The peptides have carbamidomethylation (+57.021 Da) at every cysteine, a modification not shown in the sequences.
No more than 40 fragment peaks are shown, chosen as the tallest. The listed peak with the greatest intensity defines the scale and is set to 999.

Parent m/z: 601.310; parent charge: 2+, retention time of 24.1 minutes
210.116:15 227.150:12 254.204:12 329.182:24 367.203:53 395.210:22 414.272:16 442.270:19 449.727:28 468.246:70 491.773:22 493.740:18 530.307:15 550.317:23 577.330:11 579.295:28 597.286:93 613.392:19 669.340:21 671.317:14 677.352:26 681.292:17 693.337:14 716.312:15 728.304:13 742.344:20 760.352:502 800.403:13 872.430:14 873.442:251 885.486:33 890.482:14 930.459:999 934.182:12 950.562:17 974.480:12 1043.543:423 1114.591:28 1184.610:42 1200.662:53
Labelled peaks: 930.459: y8, 760.352: y6, 1043.543: y9, 873.442: y7, 597.286: y5, 468.246: y4, 367.203: y3, 1114.591: y10, 329.182: b4, 742.344: y6-H2O, 442.270: b5, 414.272: a5
Peptide: SALGLYETYGK, probability 0.99
Modified residues: none
Calculated mass: 1200.6027 Da
Explained intensity: 82%
Bonds covered: 8 of 10
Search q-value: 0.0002
Taxon: Phytophthora nicotianae
Observed mass: 1200.605 Da
Order not fixed by the main ion series: Y9-K11

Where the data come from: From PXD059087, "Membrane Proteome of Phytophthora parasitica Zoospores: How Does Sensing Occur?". Organism: Phytophthora nicotianae. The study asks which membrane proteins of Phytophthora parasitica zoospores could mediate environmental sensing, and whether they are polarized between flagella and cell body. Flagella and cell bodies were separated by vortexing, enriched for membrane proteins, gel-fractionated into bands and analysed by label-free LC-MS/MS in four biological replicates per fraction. Recorded for this sample: material: zoospore flagella membrane fraction; time: zoospore stage; medium: V8 liquid medium, then 2% water agar for 7 days, zoospores released in water; extract: membrane-enriched (Mem-PER), SDS-PAGE gel band in-gel tryptic digest. Protease for the digest: trypsin. The spectra were recorded on timsTOF Pro.